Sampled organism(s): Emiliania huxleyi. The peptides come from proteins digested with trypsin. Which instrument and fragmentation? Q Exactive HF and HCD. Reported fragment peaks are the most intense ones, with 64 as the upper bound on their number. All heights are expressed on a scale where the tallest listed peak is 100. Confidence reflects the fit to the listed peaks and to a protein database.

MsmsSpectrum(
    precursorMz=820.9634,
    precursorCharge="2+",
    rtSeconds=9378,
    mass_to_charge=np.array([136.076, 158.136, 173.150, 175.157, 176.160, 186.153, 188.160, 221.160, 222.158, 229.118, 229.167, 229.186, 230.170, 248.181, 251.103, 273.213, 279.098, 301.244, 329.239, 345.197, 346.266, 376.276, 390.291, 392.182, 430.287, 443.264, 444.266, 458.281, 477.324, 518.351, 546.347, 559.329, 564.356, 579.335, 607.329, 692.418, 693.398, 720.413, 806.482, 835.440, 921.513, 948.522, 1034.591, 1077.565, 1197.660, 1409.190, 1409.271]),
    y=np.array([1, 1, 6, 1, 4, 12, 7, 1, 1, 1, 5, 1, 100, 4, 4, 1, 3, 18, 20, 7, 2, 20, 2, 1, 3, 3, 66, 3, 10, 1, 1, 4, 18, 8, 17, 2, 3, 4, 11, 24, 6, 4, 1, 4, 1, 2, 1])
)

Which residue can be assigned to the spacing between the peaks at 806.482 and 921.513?
The gap amounts to 115.031; the matching residue is aspartate (D) at residue mass 115.027.

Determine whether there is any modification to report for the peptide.
Yes; a TMT 6/10/11-plex tag on the N-terminus and a TMT 6/10/11-plex tag on K10.

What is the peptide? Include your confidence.
* (+229.16)-VDYIDLESTK(+229.16): 0.99

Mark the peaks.
y1 = 376.276 | y2 = 477.324 | y3 = 564.356 | y4 = 693.398 | y5 = 806.482 | y6 = 921.513 | y7 = 1034.591 | y8 = 1197.660 | b1 = 329.239 | b2 = 444.266 | b3 = 607.329 | b4 = 720.413 | b5 = 835.440 | b6 = 948.522 | b7 = 1077.565 | y3-H2O = 546.347 | a1 = 301.244 | a3 = 579.335 | a4 = 692.418 | internal ID = 229.118 | internal DY-CO = 251.103 | internal DY = 279.098 | internal DYI = 392.182 | Y immonium = 136.076 | tag ion = 230.170

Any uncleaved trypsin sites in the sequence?
No.

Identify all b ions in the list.
b1, b2, b3, b4, b5, b6 and b7.

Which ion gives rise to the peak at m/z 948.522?
m/z 948.522 is labelled b6, which refers to the first 6 residues (VDYIDL), charge 1+.